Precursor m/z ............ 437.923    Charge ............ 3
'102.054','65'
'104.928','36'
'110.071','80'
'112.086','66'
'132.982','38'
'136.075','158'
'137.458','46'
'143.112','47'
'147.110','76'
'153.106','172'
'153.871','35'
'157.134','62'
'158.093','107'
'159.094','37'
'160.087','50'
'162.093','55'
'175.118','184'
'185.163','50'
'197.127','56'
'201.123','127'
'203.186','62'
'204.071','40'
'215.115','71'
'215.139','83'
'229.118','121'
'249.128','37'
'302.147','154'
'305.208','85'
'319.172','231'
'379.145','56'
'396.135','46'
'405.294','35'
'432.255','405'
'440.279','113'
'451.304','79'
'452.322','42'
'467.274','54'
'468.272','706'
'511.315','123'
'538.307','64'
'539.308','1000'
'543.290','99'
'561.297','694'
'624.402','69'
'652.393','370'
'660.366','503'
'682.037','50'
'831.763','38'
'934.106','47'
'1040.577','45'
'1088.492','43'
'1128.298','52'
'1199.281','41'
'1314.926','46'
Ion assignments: 539.308 = b2+, 468.272 = b1+, 561.297 = y5+, 660.366 = y6+, 432.255 = y4+, 652.393 = b3+, 319.172 = y3+, 175.118 = y1+, 136.075 = imm(Y), 302.147 = y3-NH3+, 201.123 = internal-IS, 511.315 = a2+, 229.118 = internal-VE, 440.279 = a1+, 158.093 = y1-NH3+, 543.290 = y5-H2O+, 215.115 = y2-NH3+, 624.402 = a3+, 112.086 = imm(R-NH3), 102.054 = imm(E), 160.087 = y3++
Top candidate: [iTRAQ8plex]-YAIVEISGR
How sure: near certain
Mods: an iTRAQ 8-plex tag on the N-terminus
Chemical formula: C52[13C]7H98N15[15N]O17
Calculated mass: 1310.7501 Da
Share of listed intensity explained: 75%
Bonds covered: 7 of 8
Source protein: Large ribosomal subunit protein bL21c (rpl21, A0T0G3)
Location: 3-11
Residues the ladder does not order: S7-G8

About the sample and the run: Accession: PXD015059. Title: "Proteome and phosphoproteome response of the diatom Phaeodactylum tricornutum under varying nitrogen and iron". Taxonomy: Phaeodactylum tricornutum. Conditions of this sample: material: cells. Protein digestion was performed with trypsin. For these measurements the instrument was LTQ Orbitrap Velos.